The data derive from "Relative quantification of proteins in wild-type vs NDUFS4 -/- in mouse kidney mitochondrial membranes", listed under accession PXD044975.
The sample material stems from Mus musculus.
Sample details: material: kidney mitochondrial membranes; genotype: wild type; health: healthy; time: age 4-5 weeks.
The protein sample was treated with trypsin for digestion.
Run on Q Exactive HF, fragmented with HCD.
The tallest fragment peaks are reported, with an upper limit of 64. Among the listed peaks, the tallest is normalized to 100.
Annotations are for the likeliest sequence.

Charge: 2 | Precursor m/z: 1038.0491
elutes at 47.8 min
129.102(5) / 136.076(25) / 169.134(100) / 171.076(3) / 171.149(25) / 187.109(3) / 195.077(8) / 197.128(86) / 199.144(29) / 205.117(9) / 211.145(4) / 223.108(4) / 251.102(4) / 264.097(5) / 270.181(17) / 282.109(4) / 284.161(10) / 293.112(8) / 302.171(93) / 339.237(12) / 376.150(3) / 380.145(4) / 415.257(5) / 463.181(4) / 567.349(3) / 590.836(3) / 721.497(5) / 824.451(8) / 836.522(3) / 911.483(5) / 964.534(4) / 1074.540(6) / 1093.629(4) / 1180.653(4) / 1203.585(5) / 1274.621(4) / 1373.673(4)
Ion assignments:
y2 +VS 205.117
y3 +P 302.171
y4 +I 415.257
b2 +VV 199.144
b3 +A 270.181
b7 721.497
b8 +D 836.522
b10 +QE 1093.629
b11 +S 1180.653
b11 2+ 590.836
y2-H2O 187.109
y3-H2O 284.161
a2 171.149
int PV-CO 169.134
int PV 197.128
int PL 211.145
int SY-CO 223.108
int SY 251.102
int YE 293.112
int PLK 339.237
int ESY 380.145
int PLKLD 567.349
Imm-Y 136.076
Best hit: VVAPLKLDQESYETSIPVS
Match probability: 99%
Other candidates: none close
Modified residues: none
Monoisotopic mass: 2074.0834 Da
Precursor error: +0.1 ppm
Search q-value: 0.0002
Protein: Cadherin-16 (Cdh16, O88338)
Cleavage: one end was not made by the enzyme
Stretches of unproven order: P4-L7, Q9-E10, Y12-S15, V18-S19